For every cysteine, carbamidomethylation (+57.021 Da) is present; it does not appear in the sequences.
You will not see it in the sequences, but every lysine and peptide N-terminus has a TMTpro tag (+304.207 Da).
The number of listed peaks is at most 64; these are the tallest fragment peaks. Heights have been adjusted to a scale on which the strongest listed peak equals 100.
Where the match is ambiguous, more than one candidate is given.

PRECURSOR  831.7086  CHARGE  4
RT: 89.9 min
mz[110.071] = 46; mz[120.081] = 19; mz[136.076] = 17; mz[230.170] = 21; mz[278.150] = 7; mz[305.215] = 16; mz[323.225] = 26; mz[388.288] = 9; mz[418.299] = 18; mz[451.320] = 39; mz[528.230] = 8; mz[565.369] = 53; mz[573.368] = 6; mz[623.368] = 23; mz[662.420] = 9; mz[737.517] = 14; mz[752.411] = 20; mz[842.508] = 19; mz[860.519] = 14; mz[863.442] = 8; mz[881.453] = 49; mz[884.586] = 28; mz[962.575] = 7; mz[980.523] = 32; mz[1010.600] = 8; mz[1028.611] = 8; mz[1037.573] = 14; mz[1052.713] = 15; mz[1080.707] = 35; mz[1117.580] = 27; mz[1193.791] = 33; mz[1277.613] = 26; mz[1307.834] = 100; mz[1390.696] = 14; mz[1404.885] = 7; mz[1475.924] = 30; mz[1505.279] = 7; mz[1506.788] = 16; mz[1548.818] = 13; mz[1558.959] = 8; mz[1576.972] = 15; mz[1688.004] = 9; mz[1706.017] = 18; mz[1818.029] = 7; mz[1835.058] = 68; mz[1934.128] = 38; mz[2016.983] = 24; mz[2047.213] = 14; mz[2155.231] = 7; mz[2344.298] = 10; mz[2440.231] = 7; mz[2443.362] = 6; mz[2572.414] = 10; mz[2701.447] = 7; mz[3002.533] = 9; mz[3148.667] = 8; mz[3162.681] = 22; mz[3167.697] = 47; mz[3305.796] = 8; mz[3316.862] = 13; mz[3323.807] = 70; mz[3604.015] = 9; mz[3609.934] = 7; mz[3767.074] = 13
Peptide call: KFPVLNPATEEVICHVEEGDK
Chance of being right: 0.60
Could also be: KFPVINPATEEVICHVEEGDK - 0.35
I/L variants: identical fragment masses.
Measured neutral mass: 3322.805 Da
Peaks accounted for (top candidate): {"110.071": "imm. H", "120.081": "imm. F", "305.215": "whole tag", "451.320": "y1", "528.230": "int PATEE", "623.368": "y3", "737.517": "b1", "752.411": "y4", "863.442": "y5-18", "881.453": "y5", "884.586": "b2", "980.523": "y6", "1052.713": "a4", "1080.707": "b4", "1117.580": "y7", "1193.791": "b5", "1277.613": "y8", "1307.834": "b6", "1390.696": "y9", "1404.885": "b7", "1475.924": "b8", "1558.959": "b9-18", "1576.972": "b9", "1688.004": "b10-18", "1706.017": "b10", "1818.029": "b11-17", "1835.058": "b11", "1934.128": "b12", "2016.983": "y15", "2047.213": "b13", "2344.298": "b15", "2440.231": "y19", "2443.362": "b16", "2572.414": "b17", "2701.447": "b18", "3323.807": "p"}

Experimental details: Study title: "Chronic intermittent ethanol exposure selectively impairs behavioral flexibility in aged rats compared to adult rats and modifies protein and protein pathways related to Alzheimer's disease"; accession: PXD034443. Organism: Rattus norvegicus. Recorded for this sample: material: hippocampus; time: young adult (8 weeks old at start); tmt mix: ethanol gavage and water gavage rats; fraction: 7. Protease: trypsin. The peptides were measured on Q Exactive HF.